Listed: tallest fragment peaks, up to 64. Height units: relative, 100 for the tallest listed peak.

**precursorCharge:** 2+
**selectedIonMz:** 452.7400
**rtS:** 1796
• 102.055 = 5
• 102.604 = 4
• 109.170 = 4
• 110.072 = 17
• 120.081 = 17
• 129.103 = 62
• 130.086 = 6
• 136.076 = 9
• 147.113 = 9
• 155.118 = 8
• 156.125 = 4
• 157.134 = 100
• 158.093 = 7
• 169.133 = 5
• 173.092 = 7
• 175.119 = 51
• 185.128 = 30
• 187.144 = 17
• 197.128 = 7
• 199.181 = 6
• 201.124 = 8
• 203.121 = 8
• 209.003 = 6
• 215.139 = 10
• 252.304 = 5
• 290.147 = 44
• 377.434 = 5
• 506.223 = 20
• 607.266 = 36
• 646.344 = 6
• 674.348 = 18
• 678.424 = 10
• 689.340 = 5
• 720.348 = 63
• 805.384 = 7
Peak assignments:
175.119	y(1) +R
290.147	y(2) +D
506.223	y(4) +TD
607.266	y(5) +T
720.348	y(6) +L
185.128	b(2) +AI
158.093	y(1)-NH3
157.134	a(2)
187.144	LT-CO internal
197.128	LT-H2O internal
215.139	LT internal
Candidate: AILTTDDR
Conf.: 99%
Other contenders: nothing close
Modified residues: none; Monoisotopic mass: 903.4662 Da; Mass error: -0.8 ppm; Cleavages seen: 5 of 7; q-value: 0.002; Observed mass: 903.465 Da; Order not shown by the fragments: A1-I2, T5-D6

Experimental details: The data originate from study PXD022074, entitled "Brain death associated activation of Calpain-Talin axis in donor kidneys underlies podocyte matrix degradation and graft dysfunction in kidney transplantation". Sampled organism(s): Homo sapiens. Conditions of this sample: run type: fraction series; material: kidney cortex biopsy, pooled; fraction: gel slice 12. Proteolysis was carried out with trypsin. Source instrument: Q Exactive HF.